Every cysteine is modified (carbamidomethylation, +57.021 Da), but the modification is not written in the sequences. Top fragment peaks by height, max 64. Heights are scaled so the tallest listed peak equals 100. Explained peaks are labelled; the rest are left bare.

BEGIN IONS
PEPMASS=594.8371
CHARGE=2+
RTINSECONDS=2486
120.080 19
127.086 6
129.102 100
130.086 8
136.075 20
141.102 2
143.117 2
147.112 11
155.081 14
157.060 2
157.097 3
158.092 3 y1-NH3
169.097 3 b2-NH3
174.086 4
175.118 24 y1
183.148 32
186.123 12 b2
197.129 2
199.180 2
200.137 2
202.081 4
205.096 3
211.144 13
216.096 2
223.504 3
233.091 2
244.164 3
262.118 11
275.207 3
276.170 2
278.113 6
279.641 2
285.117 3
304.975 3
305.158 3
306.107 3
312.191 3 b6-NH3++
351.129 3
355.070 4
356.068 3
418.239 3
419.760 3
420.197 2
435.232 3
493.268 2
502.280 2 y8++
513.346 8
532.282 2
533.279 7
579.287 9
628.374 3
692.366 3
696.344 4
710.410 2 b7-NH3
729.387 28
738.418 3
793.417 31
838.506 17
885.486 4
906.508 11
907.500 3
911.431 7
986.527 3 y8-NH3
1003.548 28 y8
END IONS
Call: KGEIIVSWTR
Confidence in the match: 90%
Mods: none; Calculated monoisotopic mass: 1187.6663 Da; Mass error: -5.6 ppm; Bonds covered: 2 of 9; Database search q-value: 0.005; Taxon: Mus musculus; Neutral mass: 1187.660 Da; Order not shown by the fragments: K1-G2, E3-T9

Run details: The sample is from Mus musculus. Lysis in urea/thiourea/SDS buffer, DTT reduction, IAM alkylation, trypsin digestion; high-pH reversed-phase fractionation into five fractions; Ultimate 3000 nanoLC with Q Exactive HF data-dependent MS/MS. Sample details: material: male germ cells; fraction: fraction 4. Enzymatic digestion was performed using trypsin. Which instrument and fragmentation? Q Exactive HF and HCD.